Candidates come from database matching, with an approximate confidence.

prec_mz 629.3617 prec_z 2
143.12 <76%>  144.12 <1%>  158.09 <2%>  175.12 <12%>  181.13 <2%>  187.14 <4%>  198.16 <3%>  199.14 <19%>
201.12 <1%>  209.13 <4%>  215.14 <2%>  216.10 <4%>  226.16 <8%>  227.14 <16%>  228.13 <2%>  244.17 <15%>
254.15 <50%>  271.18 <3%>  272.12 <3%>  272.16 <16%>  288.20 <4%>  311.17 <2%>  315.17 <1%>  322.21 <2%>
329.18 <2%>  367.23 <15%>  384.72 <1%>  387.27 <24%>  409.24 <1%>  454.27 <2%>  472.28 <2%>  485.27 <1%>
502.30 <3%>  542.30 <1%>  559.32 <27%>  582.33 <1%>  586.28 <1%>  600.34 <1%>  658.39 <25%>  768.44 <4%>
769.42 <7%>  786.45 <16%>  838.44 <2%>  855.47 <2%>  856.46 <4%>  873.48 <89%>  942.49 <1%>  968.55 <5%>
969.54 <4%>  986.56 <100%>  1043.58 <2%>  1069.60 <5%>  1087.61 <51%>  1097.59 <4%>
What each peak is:
mz,ion
175.12,y1
288.20,y2
387.27,y3
502.30,y4
559.32,y5
658.39,y6
786.45,y7
873.48,y8
986.56,y9
1087.61,y10
272.16,b2
472.28,b4
600.34,b5
158.09,y1-NH3
271.18,y2-NH3
485.27,y4-NH3
542.30,y5-NH3
768.44,y7-H2O
769.42,y7-NH3
384.72,y7-H2O++
855.47,y8-H2O
856.46,y8-NH3
968.55,y9-H2O
969.54,y9-NH3
1069.60,y10-H2O
254.15,b2-H2O
367.23,b3-H2O
454.27,b4-H2O
582.33,b5-H2O
143.12,a1
244.17,a2
187.14,TL-CO internal
201.12,LS internal
215.14,TL internal
216.10,SQ internal
228.13,QV internal
272.12,VGD internal
311.17,LSQ-H2O internal
315.17,SQV internal
329.18,LSQ internal
Suggested sequence: [Carbamidomethyl]-ITLSQVGDVLR (0.85)
Theoretical neutral mass: 1256.7089 Da; Error: -0.0 ppm; Backbone bonds with an ion: 10 of 10; Protein's organism: Mus musculus; Measured neutral mass: 1256.709 Da; Order not shown by the fragments: none

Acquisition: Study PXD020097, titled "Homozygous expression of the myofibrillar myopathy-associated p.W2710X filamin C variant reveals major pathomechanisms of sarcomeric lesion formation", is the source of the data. The origin of the sample is Mus musculus. Conditions of this sample: material: soleus muscle fiber sarcoplasm, laser-microdissected; extract: tryptic digest. Protease: trypsin. Data were collected on Q Exactive.